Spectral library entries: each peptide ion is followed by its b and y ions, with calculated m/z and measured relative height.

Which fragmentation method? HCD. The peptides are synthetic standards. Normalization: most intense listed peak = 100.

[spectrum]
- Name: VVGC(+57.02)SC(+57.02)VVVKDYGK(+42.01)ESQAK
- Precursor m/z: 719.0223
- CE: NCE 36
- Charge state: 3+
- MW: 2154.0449
m/z       相対強度      帰属
-----------------------------
147.113   36.0      y(1)
199.144   100.0     b(2)
218.150   38.0      y(2)
256.166   8.0       b(3)
346.208   7.0       y(3)
433.241   47.0      y(4)
562.283   40.0      y(5)
598.301   21.0      y(10)^2
602.297   5.0       b(11)^2
647.836   5.0       y(11)^2
663.259   30.0      b(6)
697.370   19.0      y(12)^2
732.389   15.0      y(6)
746.904   8.0       y(13)^2
762.327   18.0      b(7)
789.410   53.0      y(7)
826.919   14.0      y(14)^2
870.435   20.0      y(15)^2
950.451   13.0      y(16)^2
952.473   64.0      y(8)
978.961   43.0      y(17)^2
1067.500  90.0      y(9)
1195.595  99.0      y(10)
1294.664  86.0      y(11)
1393.732  55.0      y(12)
1492.801  5.0       y(13)

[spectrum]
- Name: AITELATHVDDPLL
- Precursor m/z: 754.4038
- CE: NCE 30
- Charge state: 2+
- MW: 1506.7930
m/z       相対強度      帰属
-----------------------------
132.102   4.0       y(1)
185.128   27.0      b(2)
245.186   13.0      y(2)
286.176   10.0      b(3)
342.239   27.0      y(3)
415.219   16.0      b(4)
457.266   5.0       y(4)
583.788   13.0      b(11)^2
632.314   9.0       b(12)^2
808.420   5.0       y(7)
837.446   6.0       b(8)
909.468   8.0       y(8)
936.515   8.0       b(9)
980.505   8.0       y(9)
1051.542  12.0      b(10)
1093.589  8.0       y(10)
1166.569  100.0     b(11)
1263.622  18.0      b(12)
1323.679  16.0      y(12)

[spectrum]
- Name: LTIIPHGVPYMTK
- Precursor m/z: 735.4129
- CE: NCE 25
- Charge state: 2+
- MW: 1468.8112
m/z       相対強度      帰属
-----------------------------
147.113   3.8       y(1)
215.139   7.6       b(2)
248.160   5.7       y(2)
328.223   15.1      b(3)
441.307   11.3      b(4)
466.737   3.8       y(8)^2
515.263   39.6      y(9)^2
571.805   9.4       y(10)^2
628.347   5.7       y(11)^2
639.317   13.2      y(5)
675.419   3.8       b(6)
678.871   3.8       y(12)^2
795.407   7.6       y(7)
831.509   5.7       b(8)
932.466   3.8       y(8)
1029.519  100.0     y(9)
1142.603  5.7       y(10)
1222.665  1.9       b(11)
1255.687  1.9       y(11)

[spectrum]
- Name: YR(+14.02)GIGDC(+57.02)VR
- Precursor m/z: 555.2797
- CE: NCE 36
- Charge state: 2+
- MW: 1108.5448
m/z       相対強度      帰属
-----------------------------
175.119   51.0      y(1)
274.187   4.0       y(2)
334.187   6.0       b(2)
338.674   4.0       b(6)^2
418.690   6.0       b(7)^2
434.218   76.0      y(3)
473.748   7.0       y(8)^2
504.293   6.0       b(4)
549.245   4.0       y(4)
561.314   4.0       b(5)
606.266   31.0      y(5)
676.341   92.0      b(6)
719.350   13.0      y(6)
776.372   100.0     y(7)
836.372   36.0      b(7)
935.440   11.0      b(8)

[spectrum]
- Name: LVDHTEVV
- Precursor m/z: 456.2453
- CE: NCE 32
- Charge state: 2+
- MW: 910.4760
m/z       相対強度      帰属
-----------------------------
118.086   74.0      y(1)
213.160   10.0      b(2)
217.155   18.0      y(2)
283.650   3.0       b(5)^2
328.187   1.0       b(3)
348.172   9.0       b(6)^2
465.246   18.0      b(4)
566.293   28.0      b(5)
584.304   3.0       y(5)
695.336   100.0     b(6)
699.331   6.0       y(6)
794.404   26.0      b(7)
798.399   4.0       y(7)

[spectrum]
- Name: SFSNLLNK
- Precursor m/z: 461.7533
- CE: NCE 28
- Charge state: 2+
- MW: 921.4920
m/z       相対強度      帰属
-----------------------------
147.113   4.0       y(1)
235.108   21.0      b(2)
261.156   20.0      y(2)
322.140   2.0       b(3)
374.240   12.0      y(3)
418.237   3.0       y(7)^2
487.324   7.0       y(4)
549.267   2.0       b(5)
601.367   10.0      y(5)
688.399   100.0     y(6)
835.467   4.0       y(7)

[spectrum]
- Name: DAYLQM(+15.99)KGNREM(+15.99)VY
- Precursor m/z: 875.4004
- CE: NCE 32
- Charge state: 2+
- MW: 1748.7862
m/z       相対強度      帰属
-----------------------------
182.081   3.0       y(1)
187.071   11.0      b(2)
281.150   4.0       y(2)
350.135   100.0     b(3)
428.185   2.0       y(3)
463.219   24.0      b(4)
506.748   1.0       y(8)^2
591.277   7.0       b(5)
597.290   2.0       b(10)^2
644.295   3.0       y(10)^2
661.812   5.0       b(11)^2
700.837   8.0       y(11)^2
713.329   4.0       y(5)
735.329   7.0       b(12)^2
738.313   3.0       b(6)
782.368   5.0       y(12)^2
784.863   3.0       b(13)^2
817.887   3.0       y(13)^2
827.372   4.0       y(6)
884.393   29.0      y(7)
1012.488  15.0      y(8)
1287.582  4.0       y(10)

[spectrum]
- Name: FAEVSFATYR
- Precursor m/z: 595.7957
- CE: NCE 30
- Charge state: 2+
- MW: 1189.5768
m/z       相対強度      帰属
-----------------------------
175.119   5.0       y(1)
219.113   60.0      b(2)
338.182   4.0       y(2)
348.155   49.0      b(3)
439.230   9.0       y(3)
447.224   5.0       b(4)
510.267   21.0      y(4)
534.256   2.0       b(5)
657.336   29.0      y(5)
744.367   100.0     y(6)
843.436   49.0      y(7)
972.479   52.0      y(8)
1043.516  15.0      y(9)

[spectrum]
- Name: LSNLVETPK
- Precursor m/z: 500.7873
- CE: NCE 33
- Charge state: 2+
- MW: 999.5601
m/z       相対強度      帰属
-----------------------------
147.113   22.0      y(1)
201.123   39.0      b(2)
244.166   78.0      y(2)
315.166   36.0      b(3)
345.213   40.0      y(3)
400.729   3.0       y(7)^2
428.250   7.0       b(4)
474.256   37.0      y(4)
573.324   83.0      y(5)
686.408   42.0      y(6)
800.451   74.0      y(7)
887.483   100.0     y(8)

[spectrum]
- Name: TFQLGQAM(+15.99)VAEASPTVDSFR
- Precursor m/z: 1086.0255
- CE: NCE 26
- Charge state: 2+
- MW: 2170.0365
m/z       相対強度      帰属
-----------------------------
175.119   17.1      y(1)
249.123   6.1       b(2)
377.182   43.9      b(3)
409.219   20.7      y(3)
490.266   17.1      b(4)
524.246   34.2      y(4)
547.287   7.3       b(5)
623.315   6.1       y(5)
675.346   7.3       b(6)
746.383   24.4      b(7)
821.415   93.9      y(7)
893.419   13.4      b(8)
897.938   19.5      y(17)^2
908.447   81.7      y(8)
961.967   18.3      y(18)^2
979.484   63.4      y(9)
992.487   19.5      b(9)
1063.524  6.1       b(10)
1108.527  68.3      y(10)
1179.564  100.0     y(11)
1192.567  12.2      b(11)
1263.604  12.2      b(12)
1278.632  50.0      y(12)
1425.668  47.6      y(13)
1496.705  50.0      y(14)
1624.764  13.4      y(15)
1681.785  42.7      y(16)
1794.869  6.1       y(17)

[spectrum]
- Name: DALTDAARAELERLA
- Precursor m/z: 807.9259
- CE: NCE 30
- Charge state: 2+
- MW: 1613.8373
m/z       相対強度      帰属
-----------------------------
187.071   6.0       b(2)
203.139   4.0       y(2)
300.155   8.0       b(3)
359.240   12.0      y(3)
401.203   4.0       b(4)
488.283   2.0       y(4)
514.796   4.0       y(9)^2
550.315   80.0      y(10)^2
587.267   2.0       b(6)
601.367   13.0      y(5)
607.828   3.0       y(11)^2
706.860   31.0      b(13)^2
714.894   4.0       y(13)^2
750.412   100.0     y(14)^2
763.402   12.0      b(14)^2
801.446   5.0       y(7)
814.405   7.0       b(8)
957.548   6.0       y(8)
1014.485  7.0       b(10)
1127.569  4.0       b(11)
1256.612  10.0      b(12)

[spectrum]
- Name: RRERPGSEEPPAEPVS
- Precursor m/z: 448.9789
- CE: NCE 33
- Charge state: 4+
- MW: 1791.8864
m/z       相対強度      帰属
-----------------------------
106.050   9.0       y(1)
302.171   5.0       y(3)
313.210   2.0       b(2)
323.506   2.0       b(8)^3
366.520   17.0      b(9)^3
398.871   100.0     b(10)^3
431.214   8.0       y(4)
454.901   15.0      b(12)^3
484.755   6.0       b(8)^2
497.915   13.0      b(13)^3
549.276   27.0      b(9)^2
597.802   30.0      b(10)^2
646.329   2.0       b(11)^2
681.847   36.0      b(12)^2
746.369   6.0       b(13)^2

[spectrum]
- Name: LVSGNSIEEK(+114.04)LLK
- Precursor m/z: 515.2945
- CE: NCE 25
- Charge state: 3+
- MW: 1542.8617
m/z       相対強度      帰属
-----------------------------
147.113   6.0       y(1)
213.160   20.0      b(2)
260.197   4.0       y(2)
300.192   1.0       b(3)
373.281   3.0       y(3)
437.256   1.0       y(6)^2
537.314   1.0       y(8)^2
558.288   5.0       b(6)
594.335   4.0       y(9)^2
615.419   4.0       y(4)
622.846   5.0       y(10)^2
666.362   100.0     y(11)^2
715.896   19.0      y(12)^2
744.461   8.0       y(5)
873.504   30.0      y(6)
986.588   7.0       y(7)
1073.620  6.0       y(8)

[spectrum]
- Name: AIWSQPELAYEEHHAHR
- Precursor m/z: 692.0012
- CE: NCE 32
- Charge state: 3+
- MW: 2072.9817
m/z       相対強度      帰属
-----------------------------
175.119   13.0      y(1)
185.128   11.0      b(2)
312.178   9.0       y(2)
329.170   2.0       y(5)^2
371.208   7.0       b(3)
383.215   13.0      y(3)
393.691   1.0       y(6)^2
458.240   5.0       b(4)
520.274   13.0      y(4)
539.744   6.0       y(8)^2
575.263   9.0       y(9)^2
586.298   1.0       b(5)
631.805   14.0      y(10)^2
657.333   13.0      y(5)
696.326   6.0       y(11)^2
744.853   100.0     y(12)^2
786.375   9.0       y(6)
808.882   3.0       y(13)^2
852.398   19.0      y(14)^2
915.418   10.0      y(7)
945.438   12.0      y(15)^2
1078.481  15.0      y(8)
1149.518  13.0      y(9)
1262.603  5.0       y(10)
1391.645  2.0       y(11)
1488.698  8.0       y(12)